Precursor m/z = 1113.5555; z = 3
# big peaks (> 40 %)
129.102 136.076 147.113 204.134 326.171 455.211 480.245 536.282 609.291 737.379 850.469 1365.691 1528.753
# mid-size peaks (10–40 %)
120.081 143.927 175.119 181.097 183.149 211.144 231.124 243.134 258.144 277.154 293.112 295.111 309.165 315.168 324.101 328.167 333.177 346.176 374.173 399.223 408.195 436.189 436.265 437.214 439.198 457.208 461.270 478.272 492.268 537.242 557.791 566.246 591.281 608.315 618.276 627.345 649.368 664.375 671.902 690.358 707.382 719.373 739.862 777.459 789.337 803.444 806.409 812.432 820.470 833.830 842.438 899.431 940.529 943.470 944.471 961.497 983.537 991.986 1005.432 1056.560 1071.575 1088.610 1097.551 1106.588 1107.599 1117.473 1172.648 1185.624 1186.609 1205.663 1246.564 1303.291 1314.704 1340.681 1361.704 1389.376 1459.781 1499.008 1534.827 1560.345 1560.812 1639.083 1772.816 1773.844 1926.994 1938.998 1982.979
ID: [Carbamyl]-KHGLEVIYMIEPIDEYC[Carbamidomethyl]VQQLKEFEGK (firm, 99%)
PTMs: carbamylation on the N-terminus and carbamidomethylation on C17
Molecular formula: C150H232N36O46S2
Calculated monoisotopic mass: 3337.6363 Da
Explained intensity: 60%
Backbone bonds with an ion: 20 of 26
Organism: Homo sapiens
Fragment assignments: Imm-F 120.081, y1-H2O 129.102, Imm-Y 136.076, y1 147.113, int. PI-CO 183.149, y2 204.134, int. PI 211.144, int. LE 243.134, int. KE 258.144, int. IY 277.154, int. EY 293.112, int. YM 295.111, b2 309.165, y3-H2O 315.168, int. YC[Carbamidomethyl] 324.101, int. PID 326.171, y3 333.177, int. MIE 374.173, int. GLEV 399.223, int. IYM 408.195, int. HGLE 437.214, int. EPID 455.211, b4-H2O 461.270, y4 480.245, b8(2+) 492.268, int. YMIE 537.242, b9(2+) 557.791, b5-NH3 591.281, b5 608.315, y5 609.291, int. PIDEY 618.276, b6-NH3 690.358, b6 707.382, y6-H2O 719.373, y6 737.379, b7-NH3 803.444, b7 820.470, y7 850.469, y15(2+) 943.470, y8-NH3 961.497, b8 983.537, y16(2+) 991.986, b9-NH3 1097.551, y9 1106.588, y10 1205.663, y11 1365.691, y12 1528.753, y14 1772.816, y16 1982.979

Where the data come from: Source organism: Homo sapiens. Experimental condition: clinical group: histologically normal; time: fetal; material: ovary; extract: basic reversed-phase peptide fractionation; method: basic reversed-phase fractionation, LTQ Orbitrap Elite; fraction: 18. Protein cleavage by trypsin. Fragmentation technique: HCD.